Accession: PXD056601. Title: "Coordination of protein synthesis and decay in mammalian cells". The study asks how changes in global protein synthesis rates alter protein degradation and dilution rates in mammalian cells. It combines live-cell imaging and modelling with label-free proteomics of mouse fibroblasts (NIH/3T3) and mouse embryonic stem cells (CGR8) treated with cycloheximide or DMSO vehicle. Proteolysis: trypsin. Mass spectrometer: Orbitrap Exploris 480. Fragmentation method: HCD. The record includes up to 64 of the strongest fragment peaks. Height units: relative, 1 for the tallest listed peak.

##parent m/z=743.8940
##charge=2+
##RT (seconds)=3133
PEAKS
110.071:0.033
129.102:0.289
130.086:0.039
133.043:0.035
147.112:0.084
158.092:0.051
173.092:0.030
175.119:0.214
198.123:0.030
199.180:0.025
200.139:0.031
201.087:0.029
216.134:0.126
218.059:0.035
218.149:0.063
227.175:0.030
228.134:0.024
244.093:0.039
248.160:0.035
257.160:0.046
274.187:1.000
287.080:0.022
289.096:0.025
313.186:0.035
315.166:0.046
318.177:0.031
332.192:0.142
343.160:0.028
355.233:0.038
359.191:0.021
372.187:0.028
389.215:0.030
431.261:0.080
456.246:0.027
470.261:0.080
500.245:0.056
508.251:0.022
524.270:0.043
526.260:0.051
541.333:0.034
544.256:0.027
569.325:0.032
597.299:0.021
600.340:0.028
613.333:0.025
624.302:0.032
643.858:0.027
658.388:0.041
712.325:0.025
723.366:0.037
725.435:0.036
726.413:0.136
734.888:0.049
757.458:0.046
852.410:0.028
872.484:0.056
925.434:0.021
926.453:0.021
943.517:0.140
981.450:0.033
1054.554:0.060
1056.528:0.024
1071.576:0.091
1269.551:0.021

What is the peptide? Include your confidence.
#1 EASKQADVNLVNAK - 99%

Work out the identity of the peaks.
129.10,y1-H2O
332.19,y3
943.52,y9
1071.58,y10
147.11,y1
431.26,y4
218.15,y2
1054.55,y10-NH3
872.48,y8
526.26,b5-H2O
734.89,precursor-H2O++
757.46,y7
315.17,y3-NH3
658.39,y6
130.09,y1-NH3
200.14,y2-H2O
173.09,a2
201.09,b2
600.34,y11++
643.86,y12++
712.33,b7-H2O
1056.53,b10
925.43,b9-H2O
597.30,b6-H2O

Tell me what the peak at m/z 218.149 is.
Peak at m/z 218.149, assigned y2: the last 2 residues (AK), charge 1+.

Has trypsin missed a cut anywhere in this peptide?
Missed after K4; count 1.